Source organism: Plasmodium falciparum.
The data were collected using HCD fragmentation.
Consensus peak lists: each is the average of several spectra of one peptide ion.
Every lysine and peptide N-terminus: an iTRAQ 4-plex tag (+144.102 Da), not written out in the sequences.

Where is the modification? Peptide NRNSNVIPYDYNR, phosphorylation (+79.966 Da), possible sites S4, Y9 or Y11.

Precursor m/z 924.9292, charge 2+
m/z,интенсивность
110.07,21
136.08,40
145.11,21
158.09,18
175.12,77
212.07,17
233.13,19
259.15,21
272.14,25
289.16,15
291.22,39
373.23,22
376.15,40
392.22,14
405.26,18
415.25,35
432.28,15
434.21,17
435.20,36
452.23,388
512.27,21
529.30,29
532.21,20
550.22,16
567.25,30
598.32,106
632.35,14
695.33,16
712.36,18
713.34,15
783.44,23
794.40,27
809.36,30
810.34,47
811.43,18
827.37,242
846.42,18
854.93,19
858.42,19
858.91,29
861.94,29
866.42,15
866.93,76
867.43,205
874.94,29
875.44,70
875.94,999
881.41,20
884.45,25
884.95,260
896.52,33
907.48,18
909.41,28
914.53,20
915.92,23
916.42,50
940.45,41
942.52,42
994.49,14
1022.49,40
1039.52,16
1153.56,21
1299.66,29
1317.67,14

It is S4, and not Y9, that fits b5 at 810.34, y6 at 827.37 and y7 at 940.45. y3 at 452.23, b5 at 810.34 and y6 at 827.37 can be explained by S4 but not by Y11. Result: site S4, NRNS[+79.9663]NVIPYDYNR.

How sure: 0.99
Fragment assignments:
y1 175.12
y2 289.16
y3 452.23
y4 567.25
y6 827.37
y7 940.45
y8 1039.52
y9 1153.56
b1 259.15
b2 415.25
b3 529.30
b5 810.34
b6 909.41
b7 1022.49
y1-NH3 158.09
y2-NH3 272.14
y3-H2O 434.21
y3-NH3 435.20
y4-NH3 550.22
y6-H2O 809.36
b3-NH3 512.27
b4-H3PO4 598.32
b5-H3PO4 712.36
b6-H3PO4 811.43
b10-H3PO4 1299.66
a6 881.41
a7 994.49
prec-H3PO4 2+ 875.94
prec-H2O 2+ 915.92
prec-NH3 2+ 916.42
internal-PYD 376.15
imm(Y) 136.08
tag ion 145.11